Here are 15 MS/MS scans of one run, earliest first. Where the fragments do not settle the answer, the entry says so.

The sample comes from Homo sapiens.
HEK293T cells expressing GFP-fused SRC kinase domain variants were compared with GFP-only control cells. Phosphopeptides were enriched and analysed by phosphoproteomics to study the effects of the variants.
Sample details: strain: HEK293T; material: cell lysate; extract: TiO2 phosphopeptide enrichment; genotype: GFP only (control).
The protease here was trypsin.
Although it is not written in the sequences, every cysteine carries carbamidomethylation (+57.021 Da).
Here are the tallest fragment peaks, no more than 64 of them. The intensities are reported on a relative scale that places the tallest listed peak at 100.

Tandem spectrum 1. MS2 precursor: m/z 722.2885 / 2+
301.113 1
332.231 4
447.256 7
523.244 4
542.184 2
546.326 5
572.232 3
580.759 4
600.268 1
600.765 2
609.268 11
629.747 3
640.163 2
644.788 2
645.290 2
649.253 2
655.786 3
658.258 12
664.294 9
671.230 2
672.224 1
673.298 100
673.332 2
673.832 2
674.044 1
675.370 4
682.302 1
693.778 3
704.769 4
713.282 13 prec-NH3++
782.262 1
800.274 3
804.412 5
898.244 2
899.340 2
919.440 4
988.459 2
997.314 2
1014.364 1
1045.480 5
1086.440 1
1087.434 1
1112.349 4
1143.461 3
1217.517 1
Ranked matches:
#1 DS[Phospho]LEEGQVDDAGK via the M+1 peak	60%
Measured neutral mass: 1442.562 Da (M+1 peak)

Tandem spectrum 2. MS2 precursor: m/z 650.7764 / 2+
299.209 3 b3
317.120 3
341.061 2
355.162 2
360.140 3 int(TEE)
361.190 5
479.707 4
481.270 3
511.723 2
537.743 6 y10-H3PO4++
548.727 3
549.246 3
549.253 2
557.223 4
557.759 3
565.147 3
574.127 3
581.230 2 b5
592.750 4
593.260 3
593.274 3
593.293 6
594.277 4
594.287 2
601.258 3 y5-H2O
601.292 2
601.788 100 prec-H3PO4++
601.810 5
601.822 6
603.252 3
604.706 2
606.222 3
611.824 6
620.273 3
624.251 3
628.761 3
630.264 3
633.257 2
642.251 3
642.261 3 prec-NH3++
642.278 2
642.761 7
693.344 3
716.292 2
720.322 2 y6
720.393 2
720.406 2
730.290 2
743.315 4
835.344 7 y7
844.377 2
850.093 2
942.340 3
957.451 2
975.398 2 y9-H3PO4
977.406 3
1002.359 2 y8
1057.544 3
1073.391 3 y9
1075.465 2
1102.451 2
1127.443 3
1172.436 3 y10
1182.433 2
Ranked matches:
#1 KVAS[Phospho]DTEEADR	50%
Measured neutral mass: 1299.538 Da

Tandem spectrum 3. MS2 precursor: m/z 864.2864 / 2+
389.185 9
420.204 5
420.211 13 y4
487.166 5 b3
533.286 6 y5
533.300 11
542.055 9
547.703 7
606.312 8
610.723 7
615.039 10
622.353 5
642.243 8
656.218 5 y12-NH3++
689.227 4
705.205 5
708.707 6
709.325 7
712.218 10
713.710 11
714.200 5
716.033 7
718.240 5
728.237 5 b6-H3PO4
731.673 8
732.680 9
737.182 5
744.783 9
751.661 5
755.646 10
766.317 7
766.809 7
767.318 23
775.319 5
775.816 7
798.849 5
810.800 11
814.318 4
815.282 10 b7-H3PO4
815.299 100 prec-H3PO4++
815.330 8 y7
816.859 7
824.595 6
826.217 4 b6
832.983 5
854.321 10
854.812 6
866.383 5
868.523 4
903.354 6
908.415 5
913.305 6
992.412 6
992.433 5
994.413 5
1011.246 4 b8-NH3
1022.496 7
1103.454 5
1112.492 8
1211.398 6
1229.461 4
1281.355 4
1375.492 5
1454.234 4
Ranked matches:
#1 RY[Phospho]SGS[Phospho]DSDS[Phospho]ISEGK	15%
#2 RYS[Phospho]GS[Phospho]DSDS[Phospho]ISEGK	10%
#3 RY[Phospho]SGS[Phospho]DS[Phospho]DSISEGK	10%
#4 RYS[Phospho]GS[Phospho]DS[Phospho]DSISEGK	10%
The doubt is over which residue is modified.
Measured neutral mass: 1726.558 Da

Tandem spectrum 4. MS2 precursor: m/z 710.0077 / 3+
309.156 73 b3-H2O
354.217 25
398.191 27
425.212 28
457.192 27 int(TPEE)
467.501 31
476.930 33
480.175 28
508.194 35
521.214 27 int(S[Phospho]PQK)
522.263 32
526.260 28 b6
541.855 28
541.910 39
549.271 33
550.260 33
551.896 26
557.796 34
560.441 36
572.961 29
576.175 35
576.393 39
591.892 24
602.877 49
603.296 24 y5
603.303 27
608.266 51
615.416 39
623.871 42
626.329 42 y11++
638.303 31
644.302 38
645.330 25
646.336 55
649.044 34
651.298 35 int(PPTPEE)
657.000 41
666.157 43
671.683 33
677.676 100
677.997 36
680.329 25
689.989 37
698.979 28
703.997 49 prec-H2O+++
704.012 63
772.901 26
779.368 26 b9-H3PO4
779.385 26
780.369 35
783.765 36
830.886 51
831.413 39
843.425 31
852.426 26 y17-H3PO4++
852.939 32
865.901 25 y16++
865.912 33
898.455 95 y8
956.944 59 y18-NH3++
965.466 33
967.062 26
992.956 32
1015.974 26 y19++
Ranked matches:
#1 PTQAAGPSS[Phospho]PQKPPTPEETK	55%
#2 PTQAAGPS[Phospho]SPQKPPTPEETK	35%
The doubt is over which residue is modified.
Measured neutral mass: 2127.001 Da

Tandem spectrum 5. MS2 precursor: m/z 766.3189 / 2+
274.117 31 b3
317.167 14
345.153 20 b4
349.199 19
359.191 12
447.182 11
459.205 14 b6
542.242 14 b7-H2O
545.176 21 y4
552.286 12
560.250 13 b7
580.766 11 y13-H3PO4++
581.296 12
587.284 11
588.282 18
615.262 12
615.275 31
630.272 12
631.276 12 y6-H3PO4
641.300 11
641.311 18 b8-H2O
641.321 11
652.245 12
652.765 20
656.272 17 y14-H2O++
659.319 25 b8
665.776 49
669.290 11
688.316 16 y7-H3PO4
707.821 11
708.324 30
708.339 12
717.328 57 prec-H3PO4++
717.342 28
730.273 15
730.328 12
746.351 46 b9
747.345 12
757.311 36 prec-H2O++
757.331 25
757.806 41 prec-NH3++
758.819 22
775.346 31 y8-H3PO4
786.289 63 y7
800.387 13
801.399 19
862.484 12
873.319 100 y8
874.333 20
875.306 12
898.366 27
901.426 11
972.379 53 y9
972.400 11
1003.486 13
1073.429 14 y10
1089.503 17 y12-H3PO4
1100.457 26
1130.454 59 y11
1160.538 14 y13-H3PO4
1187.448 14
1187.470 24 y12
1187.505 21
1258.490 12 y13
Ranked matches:
#1 MAAAGGTVSGPSS[Phospho]ACK	60%
#2 MAAAGGTVSGPS[Phospho]SACK	40%
The doubt is over which residue is modified.
Measured neutral mass: 1530.623 Da

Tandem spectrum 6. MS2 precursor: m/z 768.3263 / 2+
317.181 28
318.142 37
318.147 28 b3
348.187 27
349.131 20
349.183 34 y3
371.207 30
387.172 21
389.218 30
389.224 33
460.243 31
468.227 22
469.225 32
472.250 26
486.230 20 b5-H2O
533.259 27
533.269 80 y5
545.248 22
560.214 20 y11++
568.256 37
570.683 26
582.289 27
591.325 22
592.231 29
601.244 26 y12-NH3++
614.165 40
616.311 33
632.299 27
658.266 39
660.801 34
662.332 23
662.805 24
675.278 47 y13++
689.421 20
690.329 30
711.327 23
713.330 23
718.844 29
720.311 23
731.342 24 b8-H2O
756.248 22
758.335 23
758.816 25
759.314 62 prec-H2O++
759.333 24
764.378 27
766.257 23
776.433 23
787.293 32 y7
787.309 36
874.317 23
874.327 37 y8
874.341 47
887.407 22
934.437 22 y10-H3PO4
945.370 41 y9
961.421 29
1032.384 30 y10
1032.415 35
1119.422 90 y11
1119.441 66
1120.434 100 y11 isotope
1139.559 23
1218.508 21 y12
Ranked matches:
#1 VSMVSSASSS[Phospho]PSSSR	80%
#2 VSMVSSASS[Phospho]SPSSSR	15%
The doubt is over which residue is modified.
Measured neutral mass: 1534.638 Da

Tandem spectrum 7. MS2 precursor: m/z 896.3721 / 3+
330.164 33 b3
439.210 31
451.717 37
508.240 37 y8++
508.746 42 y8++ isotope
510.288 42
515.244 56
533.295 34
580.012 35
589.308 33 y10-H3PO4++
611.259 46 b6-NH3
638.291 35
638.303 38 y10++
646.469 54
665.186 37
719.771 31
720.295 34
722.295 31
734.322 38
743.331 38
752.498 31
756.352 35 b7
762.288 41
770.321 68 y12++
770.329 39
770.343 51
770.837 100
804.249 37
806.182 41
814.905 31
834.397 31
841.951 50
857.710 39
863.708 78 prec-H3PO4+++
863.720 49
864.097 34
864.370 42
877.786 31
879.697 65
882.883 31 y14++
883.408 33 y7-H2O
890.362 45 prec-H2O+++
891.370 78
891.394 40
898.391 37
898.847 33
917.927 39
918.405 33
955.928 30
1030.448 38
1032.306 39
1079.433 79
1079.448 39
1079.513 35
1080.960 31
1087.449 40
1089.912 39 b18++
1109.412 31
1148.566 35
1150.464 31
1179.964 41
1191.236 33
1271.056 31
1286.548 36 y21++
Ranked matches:
#1 DTLSNPQS[Phospho]PQPS[Phospho]PYNS[Phospho]PKPQHK	35%
Measured neutral mass: 2686.094 Da

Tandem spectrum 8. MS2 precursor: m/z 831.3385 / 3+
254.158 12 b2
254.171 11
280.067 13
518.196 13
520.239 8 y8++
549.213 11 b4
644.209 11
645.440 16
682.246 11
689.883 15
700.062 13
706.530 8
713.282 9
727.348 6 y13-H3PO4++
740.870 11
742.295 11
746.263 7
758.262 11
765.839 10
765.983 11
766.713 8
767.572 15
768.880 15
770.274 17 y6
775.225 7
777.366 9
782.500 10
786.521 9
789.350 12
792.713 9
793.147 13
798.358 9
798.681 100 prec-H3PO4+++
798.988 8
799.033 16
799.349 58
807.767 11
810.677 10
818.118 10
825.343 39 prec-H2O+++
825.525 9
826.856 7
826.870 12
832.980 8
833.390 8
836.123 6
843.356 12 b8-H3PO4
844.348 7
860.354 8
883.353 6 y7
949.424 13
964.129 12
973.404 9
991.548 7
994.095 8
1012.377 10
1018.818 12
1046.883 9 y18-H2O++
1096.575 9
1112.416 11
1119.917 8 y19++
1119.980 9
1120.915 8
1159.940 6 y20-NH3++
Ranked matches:
#1 RPQS[Phospho]PGAS[Phospho]PSQAERLPSDS[Phospho]ER	20%
#2 RPQS[Phospho]PGAS[Phospho]PSQAERLPS[Phospho]DSER	10%
The doubt is over which residue is modified.
Measured neutral mass: 2490.994 Da

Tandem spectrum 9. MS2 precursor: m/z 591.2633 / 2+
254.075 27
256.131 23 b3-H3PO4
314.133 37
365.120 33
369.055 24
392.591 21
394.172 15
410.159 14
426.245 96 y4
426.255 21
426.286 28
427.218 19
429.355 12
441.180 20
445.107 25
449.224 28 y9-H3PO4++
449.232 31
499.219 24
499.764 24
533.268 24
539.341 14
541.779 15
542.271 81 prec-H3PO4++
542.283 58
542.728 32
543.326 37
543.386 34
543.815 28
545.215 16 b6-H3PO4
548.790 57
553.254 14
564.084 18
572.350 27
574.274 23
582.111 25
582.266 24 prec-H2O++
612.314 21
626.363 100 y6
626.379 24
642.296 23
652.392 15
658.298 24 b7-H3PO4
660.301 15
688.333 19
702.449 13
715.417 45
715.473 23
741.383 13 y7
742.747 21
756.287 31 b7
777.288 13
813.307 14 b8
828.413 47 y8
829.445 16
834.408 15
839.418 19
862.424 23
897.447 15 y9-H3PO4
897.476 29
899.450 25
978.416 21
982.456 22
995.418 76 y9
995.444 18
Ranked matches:
#1 SVS[Phospho]SDSLGPPR	95%
Mass error: -0.4 ppm
Intensity explained: 33%
Measured neutral mass: 1180.512 Da
Order not fixed by the main ion series: S1-V2, S6-L7, P9-R11

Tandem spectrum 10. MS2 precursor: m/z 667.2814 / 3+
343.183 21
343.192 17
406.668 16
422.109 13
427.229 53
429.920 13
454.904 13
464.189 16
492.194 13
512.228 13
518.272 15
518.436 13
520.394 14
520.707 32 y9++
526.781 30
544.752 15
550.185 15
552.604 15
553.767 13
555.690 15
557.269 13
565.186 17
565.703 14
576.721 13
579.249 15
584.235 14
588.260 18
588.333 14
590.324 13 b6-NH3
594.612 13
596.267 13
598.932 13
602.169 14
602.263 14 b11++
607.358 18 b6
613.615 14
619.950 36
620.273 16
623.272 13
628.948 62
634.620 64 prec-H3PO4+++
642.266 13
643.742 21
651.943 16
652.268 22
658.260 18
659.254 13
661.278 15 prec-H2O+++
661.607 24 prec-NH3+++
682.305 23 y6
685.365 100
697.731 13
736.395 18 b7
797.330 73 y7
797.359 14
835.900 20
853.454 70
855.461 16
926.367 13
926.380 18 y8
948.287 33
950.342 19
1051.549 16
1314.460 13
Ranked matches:
#1 KPGPNIES[Phospho]GNEDDDASFK	85%
Mass error: +0.8 ppm
Intensity explained: 22%
Measured neutral mass: 1998.822 Da
Order not fixed by the main ion series: K1-I6, S8-G9, D13-K18

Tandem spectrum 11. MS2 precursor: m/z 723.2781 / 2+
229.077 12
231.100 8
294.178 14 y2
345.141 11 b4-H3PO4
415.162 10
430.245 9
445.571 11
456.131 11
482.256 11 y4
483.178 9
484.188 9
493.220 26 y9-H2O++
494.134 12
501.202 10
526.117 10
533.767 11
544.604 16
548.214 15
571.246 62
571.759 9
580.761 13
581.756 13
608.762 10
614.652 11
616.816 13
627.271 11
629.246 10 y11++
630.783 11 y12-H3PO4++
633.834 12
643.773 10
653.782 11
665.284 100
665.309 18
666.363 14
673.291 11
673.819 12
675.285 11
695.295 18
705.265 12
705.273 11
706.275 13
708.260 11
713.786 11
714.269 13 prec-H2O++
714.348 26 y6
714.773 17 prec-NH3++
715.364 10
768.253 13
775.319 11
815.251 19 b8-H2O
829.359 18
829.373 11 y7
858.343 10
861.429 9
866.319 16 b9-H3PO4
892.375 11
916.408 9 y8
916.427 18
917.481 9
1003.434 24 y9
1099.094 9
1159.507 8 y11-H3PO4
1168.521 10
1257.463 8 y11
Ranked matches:
#1 STSS[Phospho]SSDTMSTFK	50%
#2 STS[Phospho]SSSDTMSTFK	45%
The doubt is over which residue is modified.
Measured neutral mass: 1444.542 Da

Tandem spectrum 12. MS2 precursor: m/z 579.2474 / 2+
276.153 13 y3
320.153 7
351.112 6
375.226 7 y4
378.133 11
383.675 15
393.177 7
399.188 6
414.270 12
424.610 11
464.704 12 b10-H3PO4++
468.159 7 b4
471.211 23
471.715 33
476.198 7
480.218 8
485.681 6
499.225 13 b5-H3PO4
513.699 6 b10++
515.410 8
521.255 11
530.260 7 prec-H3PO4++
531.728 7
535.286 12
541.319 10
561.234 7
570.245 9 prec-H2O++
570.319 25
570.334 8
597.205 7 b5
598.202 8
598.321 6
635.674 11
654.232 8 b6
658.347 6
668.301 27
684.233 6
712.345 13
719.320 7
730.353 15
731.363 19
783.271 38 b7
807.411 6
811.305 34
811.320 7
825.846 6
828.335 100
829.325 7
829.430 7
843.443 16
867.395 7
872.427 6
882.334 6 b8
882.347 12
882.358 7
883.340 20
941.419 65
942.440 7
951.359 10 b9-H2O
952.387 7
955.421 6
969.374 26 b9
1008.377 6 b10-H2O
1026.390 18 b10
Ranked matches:
#1 SRS[Phospho]GEGEVSGL	75%
#2 S[Phospho]RSGEGEVSGL	20%
The doubt is over which residue is modified.
Measured neutral mass: 1156.480 Da

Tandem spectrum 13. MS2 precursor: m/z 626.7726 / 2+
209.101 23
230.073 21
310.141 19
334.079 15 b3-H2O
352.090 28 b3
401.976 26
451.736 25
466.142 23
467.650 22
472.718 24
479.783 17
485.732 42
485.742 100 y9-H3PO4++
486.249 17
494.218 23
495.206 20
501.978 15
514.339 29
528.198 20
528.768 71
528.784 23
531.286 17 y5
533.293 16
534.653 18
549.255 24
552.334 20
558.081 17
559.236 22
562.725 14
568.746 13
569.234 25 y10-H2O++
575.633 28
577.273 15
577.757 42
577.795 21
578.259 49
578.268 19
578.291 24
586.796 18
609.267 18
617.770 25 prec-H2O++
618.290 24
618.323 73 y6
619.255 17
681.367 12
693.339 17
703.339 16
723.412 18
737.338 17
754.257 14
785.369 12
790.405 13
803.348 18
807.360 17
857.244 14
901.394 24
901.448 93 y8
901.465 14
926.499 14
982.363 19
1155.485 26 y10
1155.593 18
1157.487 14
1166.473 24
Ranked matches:
#1 PSS[Phospho]PWSSTAPR	50%
Measured neutral mass: 1251.531 Da

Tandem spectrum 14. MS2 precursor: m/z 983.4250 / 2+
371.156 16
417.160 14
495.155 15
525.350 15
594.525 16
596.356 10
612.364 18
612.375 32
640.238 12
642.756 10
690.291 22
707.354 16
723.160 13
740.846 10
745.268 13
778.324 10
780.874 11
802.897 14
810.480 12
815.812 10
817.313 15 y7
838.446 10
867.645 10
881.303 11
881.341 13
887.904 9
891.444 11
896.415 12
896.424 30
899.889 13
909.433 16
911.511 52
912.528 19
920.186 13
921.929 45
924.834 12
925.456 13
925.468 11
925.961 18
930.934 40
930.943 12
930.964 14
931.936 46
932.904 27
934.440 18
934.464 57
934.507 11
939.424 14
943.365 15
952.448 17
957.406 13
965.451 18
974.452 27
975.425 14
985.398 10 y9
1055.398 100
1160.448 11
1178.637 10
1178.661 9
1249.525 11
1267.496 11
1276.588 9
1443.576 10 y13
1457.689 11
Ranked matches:
#1 FSSLSSCNPPAMATS[Phospho]AEK via the M+1 peak	30%
#2 FSSLSSCNPPAMAT[Phospho]SAEK via the M+1 peak	15%
The doubt is over which residue is modified.
Measured neutral mass: 1964.835 Da (M+1 peak)

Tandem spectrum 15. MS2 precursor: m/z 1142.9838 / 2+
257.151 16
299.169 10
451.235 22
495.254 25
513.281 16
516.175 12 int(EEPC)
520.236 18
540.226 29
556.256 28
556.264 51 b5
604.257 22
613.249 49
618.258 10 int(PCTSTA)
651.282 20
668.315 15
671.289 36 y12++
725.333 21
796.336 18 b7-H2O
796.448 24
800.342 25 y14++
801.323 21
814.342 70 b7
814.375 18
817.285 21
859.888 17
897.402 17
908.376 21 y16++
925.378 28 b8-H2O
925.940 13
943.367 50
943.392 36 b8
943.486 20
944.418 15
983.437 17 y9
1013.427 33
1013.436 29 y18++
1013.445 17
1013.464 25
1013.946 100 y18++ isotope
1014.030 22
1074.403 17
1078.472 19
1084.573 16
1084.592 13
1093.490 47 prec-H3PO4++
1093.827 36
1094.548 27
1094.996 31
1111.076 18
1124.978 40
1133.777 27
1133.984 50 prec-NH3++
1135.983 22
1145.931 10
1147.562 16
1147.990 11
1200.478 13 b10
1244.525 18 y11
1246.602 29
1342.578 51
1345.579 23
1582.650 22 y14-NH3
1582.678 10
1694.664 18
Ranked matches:
#1 EEPLSEEEPCTSTAIAS[Phospho]PEK via the M+1 peak	30%
Measured neutral mass: 2283.953 Da (M+1 peak)